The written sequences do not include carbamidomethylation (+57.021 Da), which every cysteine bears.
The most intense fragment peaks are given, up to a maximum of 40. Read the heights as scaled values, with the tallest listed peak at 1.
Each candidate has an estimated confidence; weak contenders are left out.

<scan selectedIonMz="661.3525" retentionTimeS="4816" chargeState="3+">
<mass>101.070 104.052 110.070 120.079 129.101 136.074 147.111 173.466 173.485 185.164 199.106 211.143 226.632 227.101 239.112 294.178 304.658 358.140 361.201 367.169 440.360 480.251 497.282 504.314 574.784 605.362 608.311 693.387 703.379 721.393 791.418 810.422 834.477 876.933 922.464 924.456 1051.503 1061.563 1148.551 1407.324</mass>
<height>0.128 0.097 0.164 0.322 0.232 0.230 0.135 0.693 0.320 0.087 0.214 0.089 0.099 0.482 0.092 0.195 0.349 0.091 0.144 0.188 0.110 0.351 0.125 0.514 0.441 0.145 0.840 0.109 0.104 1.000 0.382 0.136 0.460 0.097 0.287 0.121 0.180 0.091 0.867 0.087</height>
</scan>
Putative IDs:
* HTQIQILPEMGETPLFK, probability 99%
Modified residues: none | Chemical formula: C90H144N22O26S | Calculated mass: 1981.0343 Da | Precursor error: +0.7 ppm | Matched intensity: 79% | Bond coverage: 13 of 16 | Measured neutral mass: 1981.036 Da | Order not fixed by the main ion series: H1-T2, G11-E12, P14-L15
Interpreted peaks:
101.070: immonium Q
104.052: immonium M
110.070: immonium H
120.079: immonium F
129.101: y1-H2O
147.111: y1
199.106: internal TP
211.143: internal LP
227.101: internal PE
239.112: b2
294.178: y2
304.658: b5²⁺
358.140: internal PEM
361.201: b6²⁺
367.169: b3
480.251: b4
504.314: y4
574.784: y10²⁺
605.362: y5
608.311: b5
703.379: b6-H2O
721.393: b6
791.418: y7
834.477: b7
922.464: y8
1051.503: y9
1148.551: y10

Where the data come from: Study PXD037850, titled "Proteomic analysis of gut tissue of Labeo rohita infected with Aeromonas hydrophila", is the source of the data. The biological material was derived from Labeo rohita. Recorded for this sample: material: intestine tissue; treatment: vehicle (PBS injection); time: 48 hours post infection. Cleavage enzyme: trypsin. Peptides were fragmented with HCD and the spectra were recorded on Orbitrap Fusion.